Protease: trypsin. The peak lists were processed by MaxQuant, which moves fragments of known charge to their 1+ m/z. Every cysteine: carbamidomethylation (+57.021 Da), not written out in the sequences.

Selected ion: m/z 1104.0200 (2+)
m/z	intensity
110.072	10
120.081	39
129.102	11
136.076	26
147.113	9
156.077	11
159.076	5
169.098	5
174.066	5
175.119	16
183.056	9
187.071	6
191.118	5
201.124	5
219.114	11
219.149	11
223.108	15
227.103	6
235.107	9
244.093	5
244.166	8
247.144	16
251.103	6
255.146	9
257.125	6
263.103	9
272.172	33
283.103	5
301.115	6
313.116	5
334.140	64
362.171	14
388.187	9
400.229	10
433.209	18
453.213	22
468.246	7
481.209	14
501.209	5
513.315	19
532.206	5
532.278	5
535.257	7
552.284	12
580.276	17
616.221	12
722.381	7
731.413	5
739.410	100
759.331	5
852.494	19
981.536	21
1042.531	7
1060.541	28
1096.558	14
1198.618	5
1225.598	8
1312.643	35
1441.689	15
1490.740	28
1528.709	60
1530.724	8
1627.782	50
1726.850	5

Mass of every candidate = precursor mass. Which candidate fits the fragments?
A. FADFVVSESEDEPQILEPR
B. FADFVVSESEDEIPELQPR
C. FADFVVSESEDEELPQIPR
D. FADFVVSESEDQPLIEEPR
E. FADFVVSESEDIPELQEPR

Answer: B
b and y ion matches: 15 for A, 18 for B, 16 for C, 14 for D and 14 for E.

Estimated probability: 90%
Fragment matches:
imm F	120.081
int AD-CO	159.076
y1	175.119
int AD	187.071
a2	191.118
b2	219.114
int FV-CO	219.149
int PE	227.103
int DF-CO	235.107
int FV	247.144
y2-NH3	255.146
int DF	263.103
y2	272.172
b3	334.140
int DFV	362.171
y3	400.229
int ADFV	433.209
a4	453.213
int PELQ	468.246
b4	481.209
y4	513.315
a5	552.284
b5	580.276
y6-NH3	722.381
y6	739.410
y7	852.494
y8	981.536
y9	1096.558
y10	1225.598
y11	1312.643
y12	1441.689
y13	1528.709
y14	1627.782
y15	1726.850